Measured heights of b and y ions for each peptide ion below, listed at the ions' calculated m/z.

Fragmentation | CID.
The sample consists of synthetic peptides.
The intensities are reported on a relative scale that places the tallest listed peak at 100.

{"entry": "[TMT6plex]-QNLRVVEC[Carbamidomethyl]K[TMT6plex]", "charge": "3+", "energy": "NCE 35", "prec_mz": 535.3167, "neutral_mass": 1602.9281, "m_z": [358.229, 371.232, 376.276, 420.766, 470.301, 472.272, 510.297, 566.839, 585.356, 614.837, 623.861, 665.349, 764.417, 863.486, 1068.636], "I": [11, 37, 26, 5, 11, 26, 5, 11, 11, 11, 100, 42, 24, 18, 3], "ann": ["b1", "b4^2", "y1", "b5^2", "b6^2", "b2", "y6^2", "y7^2", "b3", "b8^2", "y8^2", "y3", "y4", "y5", "b7"]}

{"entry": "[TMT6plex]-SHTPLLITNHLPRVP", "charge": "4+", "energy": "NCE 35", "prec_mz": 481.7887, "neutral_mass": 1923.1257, "m_z": [227.634, 278.158, 291.192, 317.202, 359.722, 371.240, 383.226, 416.743, 424.931, 439.768, 448.593, 454.261, 457.282, 467.267, 468.293, 490.965, 496.311, 523.809, 546.834, 555.309, 580.351, 581.377, 603.856, 636.893, 672.385, 685.419, 804.473], "I": [2, 15, 2, 2, 5, 1, 6, 4, 5, 11, 40, 15, 54, 11, 100, 2, 2, 6, 4, 17, 14, 19, 10, 5, 15, 46, 1], "ann": ["b2^2", "b3^2", "y5^2", "b1", "y6^2", "y3", "b5^2", "y7^2", "y11^3", "b6^2", "b10^3", "b2", "y12^3", "y8^2", "y4", "y13^3", "b7^2", "y9^2", "b8^2", "b3", "y10^2", "y5", "b9^2", "y11^2", "b10^2", "y12^2", "y14^2"]}

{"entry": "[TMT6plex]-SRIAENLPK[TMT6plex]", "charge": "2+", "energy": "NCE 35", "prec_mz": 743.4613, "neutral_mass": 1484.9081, "m_z": [317.202, 376.276, 450.771, 473.303, 507.301, 555.827, 585.364, 586.387, 657.424, 700.456, 786.467, 829.498, 900.510, 1013.594, 1110.647, 1169.720], "I": [3, 20, 3, 100, 4, 6, 8, 14, 12, 45, 45, 4, 31, 61, 6, 2], "ann": ["b1", "y1", "y6^2", "b2", "b7^2", "b8^2", "y8^2", "b3", "b4", "y4", "b5", "y5", "b6", "b7", "b8", "y8"]}